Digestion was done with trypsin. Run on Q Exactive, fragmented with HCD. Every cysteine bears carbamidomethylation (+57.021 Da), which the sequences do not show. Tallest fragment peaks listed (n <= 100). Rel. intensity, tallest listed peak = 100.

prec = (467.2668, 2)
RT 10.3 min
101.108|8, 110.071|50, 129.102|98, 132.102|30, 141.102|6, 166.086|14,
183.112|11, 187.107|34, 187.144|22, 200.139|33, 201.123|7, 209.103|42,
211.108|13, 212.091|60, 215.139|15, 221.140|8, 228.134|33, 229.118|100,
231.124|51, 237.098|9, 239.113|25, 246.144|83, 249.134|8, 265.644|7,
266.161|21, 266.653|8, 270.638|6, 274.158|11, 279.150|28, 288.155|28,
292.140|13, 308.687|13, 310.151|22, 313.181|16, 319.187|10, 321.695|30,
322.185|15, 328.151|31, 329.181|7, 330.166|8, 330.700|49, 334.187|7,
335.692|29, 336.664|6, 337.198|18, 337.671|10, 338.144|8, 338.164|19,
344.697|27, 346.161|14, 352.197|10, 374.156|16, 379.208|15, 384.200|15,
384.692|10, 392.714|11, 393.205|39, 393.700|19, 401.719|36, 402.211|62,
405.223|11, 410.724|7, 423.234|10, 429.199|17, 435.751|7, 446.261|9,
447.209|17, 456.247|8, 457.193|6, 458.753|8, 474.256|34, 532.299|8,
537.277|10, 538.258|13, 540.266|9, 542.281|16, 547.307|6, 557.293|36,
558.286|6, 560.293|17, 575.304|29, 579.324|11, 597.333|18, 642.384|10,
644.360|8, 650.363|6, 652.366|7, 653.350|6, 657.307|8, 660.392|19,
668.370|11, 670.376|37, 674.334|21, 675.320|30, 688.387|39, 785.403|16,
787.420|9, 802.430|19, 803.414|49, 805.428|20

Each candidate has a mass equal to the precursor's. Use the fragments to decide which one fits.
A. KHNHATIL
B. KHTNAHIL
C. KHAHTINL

Select C (KHAHTINL). b and y ions matched: 6 for A, 6 for B and 14 for C.

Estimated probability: 99%
Peaks accounted for: a1 = 101.108, immonium H = 110.071, y1 = 132.102, y2-H2O = 228.134, y2-NH3 = 229.118, y2 = 246.144, b2-NH3 = 249.134, b2 = 266.161, b5-H2O^2 = 279.150, b5^2 = 288.155, AHT-H2O internal = 292.140, AHT internal = 310.151, b3-H2O = 319.187, TIN internal = 329.181, HTI-H2O internal = 334.187, b6-H2O^2 = 335.692, b3 = 337.198, b6^2 = 344.697, HAH internal = 346.161, HTI internal = 352.197, b7-H2O^2 = 392.714, b7-NH3^2 = 393.205, b7^2 = 401.719, AHTI internal = 423.234, a4 = 446.261, HAHT internal = 447.209, b4-H2O = 456.247, precursor-NH3^2 = 458.753, b4 = 474.256, a5 = 547.307, b5-H2O = 557.293, b5 = 575.304, y5-H2O = 579.324, y5 = 597.333, y6-H2O = 650.363, a6 = 660.392, y6 = 668.370, b6-H2O = 670.376, b6 = 688.387, b7-NH3 = 785.403, y7-H2O = 787.420, b7 = 802.430, y7 = 805.428